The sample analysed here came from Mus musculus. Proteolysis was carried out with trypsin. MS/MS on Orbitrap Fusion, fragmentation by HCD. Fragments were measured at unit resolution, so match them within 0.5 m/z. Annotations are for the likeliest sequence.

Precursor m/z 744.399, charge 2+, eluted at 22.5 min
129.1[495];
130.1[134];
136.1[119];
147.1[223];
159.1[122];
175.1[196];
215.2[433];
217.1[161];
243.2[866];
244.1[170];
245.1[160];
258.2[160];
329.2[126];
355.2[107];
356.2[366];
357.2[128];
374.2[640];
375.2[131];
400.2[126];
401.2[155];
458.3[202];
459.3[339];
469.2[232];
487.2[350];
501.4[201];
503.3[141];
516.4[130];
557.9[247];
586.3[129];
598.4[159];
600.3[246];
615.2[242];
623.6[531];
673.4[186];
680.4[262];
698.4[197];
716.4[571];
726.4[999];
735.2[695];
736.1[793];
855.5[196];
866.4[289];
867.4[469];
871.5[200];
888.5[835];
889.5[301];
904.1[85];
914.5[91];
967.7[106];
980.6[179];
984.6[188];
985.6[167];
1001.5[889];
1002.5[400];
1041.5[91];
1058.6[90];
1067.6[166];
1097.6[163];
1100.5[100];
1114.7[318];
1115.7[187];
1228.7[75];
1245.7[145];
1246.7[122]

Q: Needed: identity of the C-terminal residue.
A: The residue is lysine (K).

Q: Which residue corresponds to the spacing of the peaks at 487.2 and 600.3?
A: It works out to 113.1, which fits leucine or isoleucine (L/I) (residue mass 113.1).

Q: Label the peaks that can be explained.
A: y1+ +K (147.1), y4+ +NNQ (503.3), y7+ +KEQ (888.5), y8+ +L (1001.5), y8++ (501.4), y9+ +I (1114.7), y9++ (557.9), y10+ +M (1245.7), y10++ (623.6), b2+ +EL (243.2), b3+ +M (374.2), b4+ +I (487.2), b5+ +L (600.3), y1-H2O+ (129.1), y2-NH3+ (258.2), y8-NH3+ (984.6), y9-NH3+ (1097.6), y10-NH3+ (1228.7), b3-H2O+ (356.2), b4-H2O+ (469.2), a2+ (215.2), a4+ (459.3), p-H2O++ (735.2), b3-H2O+ iso1 (357.2), b3+ iso1 (375.2), y7+ iso1 (889.5), y8+ iso1 (1002.5), y9+ iso1 (1115.7), y10+ iso1 (1246.7)

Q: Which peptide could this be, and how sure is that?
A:
#1 ELMILKEQNNQK (high, 99%)